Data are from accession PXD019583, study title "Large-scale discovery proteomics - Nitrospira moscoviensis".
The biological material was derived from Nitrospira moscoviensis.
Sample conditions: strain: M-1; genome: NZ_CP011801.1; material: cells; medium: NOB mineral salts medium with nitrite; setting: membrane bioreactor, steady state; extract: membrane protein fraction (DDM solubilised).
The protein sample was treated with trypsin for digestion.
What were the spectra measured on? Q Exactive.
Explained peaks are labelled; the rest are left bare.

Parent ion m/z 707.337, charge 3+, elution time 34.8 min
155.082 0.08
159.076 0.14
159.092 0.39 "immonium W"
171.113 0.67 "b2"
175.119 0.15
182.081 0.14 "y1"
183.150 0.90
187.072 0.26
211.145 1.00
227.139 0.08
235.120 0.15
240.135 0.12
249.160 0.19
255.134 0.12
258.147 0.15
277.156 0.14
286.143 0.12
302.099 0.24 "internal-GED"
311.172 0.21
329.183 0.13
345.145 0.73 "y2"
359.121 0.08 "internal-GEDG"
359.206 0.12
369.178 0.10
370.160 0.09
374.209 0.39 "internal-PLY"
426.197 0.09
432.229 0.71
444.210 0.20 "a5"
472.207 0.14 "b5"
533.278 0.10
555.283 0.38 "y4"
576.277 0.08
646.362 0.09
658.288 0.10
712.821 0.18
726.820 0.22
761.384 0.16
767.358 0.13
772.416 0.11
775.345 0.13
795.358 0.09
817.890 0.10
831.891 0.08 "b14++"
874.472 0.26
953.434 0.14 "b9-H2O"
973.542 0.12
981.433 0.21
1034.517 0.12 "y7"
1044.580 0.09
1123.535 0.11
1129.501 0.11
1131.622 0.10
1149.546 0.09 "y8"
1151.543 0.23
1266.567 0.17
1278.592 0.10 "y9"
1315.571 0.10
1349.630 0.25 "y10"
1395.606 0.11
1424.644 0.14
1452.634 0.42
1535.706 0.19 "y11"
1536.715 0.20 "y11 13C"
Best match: IGEDGLWAEDRWHPLYY, probability 99%
PTMs: none
Theoretical neutral mass: 2118.9799 Da
Intensity explained: 34%
Specificity: one end was not made by the enzyme